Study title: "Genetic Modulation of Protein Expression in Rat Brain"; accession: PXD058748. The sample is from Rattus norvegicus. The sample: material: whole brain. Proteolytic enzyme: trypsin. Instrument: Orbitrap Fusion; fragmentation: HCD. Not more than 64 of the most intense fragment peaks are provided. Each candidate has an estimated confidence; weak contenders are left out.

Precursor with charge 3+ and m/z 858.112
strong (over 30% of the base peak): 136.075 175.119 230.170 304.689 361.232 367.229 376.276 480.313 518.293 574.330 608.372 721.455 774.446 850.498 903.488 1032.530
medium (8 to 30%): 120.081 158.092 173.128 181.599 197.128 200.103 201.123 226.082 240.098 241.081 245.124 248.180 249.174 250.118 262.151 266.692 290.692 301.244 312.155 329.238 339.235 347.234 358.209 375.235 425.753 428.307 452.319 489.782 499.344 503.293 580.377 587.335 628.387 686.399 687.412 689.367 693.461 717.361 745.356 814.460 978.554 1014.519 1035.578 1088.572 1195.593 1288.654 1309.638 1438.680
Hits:
1. [TMT6plex]-HLQLEQGVENYEESIAQLSR | 0.99
Modified residues: a TMT 6/10/11-plex tag on the N-terminus
Chemical formula: C108[13C]4H179N30[15N]O38
Calculated mass: 2571.3132 Da
Residues the ladder does not order: none
Identified fragments:
m/z 230.17: tag ion
m/z 608.37: b_3
m/z 304.69: b_3^2
m/z 367.23: b_1
m/z 480.31: b_2
m/z 850.50: b_5
m/z 518.29: b_7^2
m/z 774.45: y_7
m/z 1032.53: y_9
m/z 574.33: y_5
m/z 903.49: y_8
m/z 721.46: b_4
m/z 361.23: b_4^2
m/z 175.12: y_1
m/z 136.08: Y immonium
m/z 1035.58: b_7
m/z 425.75: b_5^2
m/z 262.15: y_2
m/z 1309.64: y_11
m/z 1195.59: y_10
m/z 978.55: b_6
m/z 687.41: y_6
m/z 503.29: y_4
m/z 201.12: int. SI
m/z 489.78: b_6^2
m/z 158.09: y_1-NH3
m/z 375.24: y_3
m/z 580.38: a_3
m/z 1014.52: y_9-H2O
m/z 693.46: a_4
m/z 173.13: int. SI-CO
m/z 339.24: a_1
m/z 358.21: y_3-NH3
m/z 200.10: int. AQ
m/z 245.12: y_2-NH3
m/z 1438.68: y_12
m/z 452.32: a_2
m/z 689.37: b_10^2